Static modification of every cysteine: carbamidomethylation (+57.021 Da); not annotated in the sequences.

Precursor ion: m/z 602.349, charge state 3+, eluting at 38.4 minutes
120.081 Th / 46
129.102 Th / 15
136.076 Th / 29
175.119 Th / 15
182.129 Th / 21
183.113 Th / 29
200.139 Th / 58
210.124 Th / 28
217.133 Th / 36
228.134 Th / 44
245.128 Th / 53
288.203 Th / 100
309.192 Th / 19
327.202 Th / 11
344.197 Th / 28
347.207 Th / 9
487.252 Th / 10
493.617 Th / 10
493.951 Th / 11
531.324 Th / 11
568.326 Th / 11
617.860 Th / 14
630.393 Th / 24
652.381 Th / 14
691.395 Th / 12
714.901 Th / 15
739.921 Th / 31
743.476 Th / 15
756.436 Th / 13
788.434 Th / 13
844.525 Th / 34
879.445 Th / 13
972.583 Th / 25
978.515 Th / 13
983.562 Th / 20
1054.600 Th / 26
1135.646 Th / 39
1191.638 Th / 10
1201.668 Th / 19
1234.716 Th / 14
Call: QVVPFVYQTIVKDIR
Match confidence: 99%
Mods: none
Chemical formula: C85H137N21O22
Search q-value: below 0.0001
Protein's organism: Homo sapiens
Neutral mass: 1804.025 Da
Order taken from the database: Q1-V2, K12-D13
Interpreted peaks: 120.081 (imm. F), 136.076 (imm. Y), 175.119 (y1), 200.139 (a2), 210.124 (b2-H2O), 217.133 (int(PF-CO)), 228.134 (b2), 245.128 (int(PF)), 288.203 (y2), 309.192 (b3-H2O), 327.202 (b3), 344.197 (int(VPF)), 493.617 (y12 3+), 493.951 (y12 3+ isotope), 531.324 (y4), 568.326 (y9 2+), 617.860 (y10 2+), 630.393 (y5), 652.381 (b6-H2O), 691.395 (y11 2+), 739.921 (y12 2+), 743.476 (y6), 844.525 (y7), 972.583 (y8), 1135.646 (y9), 1234.716 (y10)

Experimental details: The analysed material came from Homo sapiens. Proteolytic enzyme: trypsin. The experiment used HCD for fragmentation.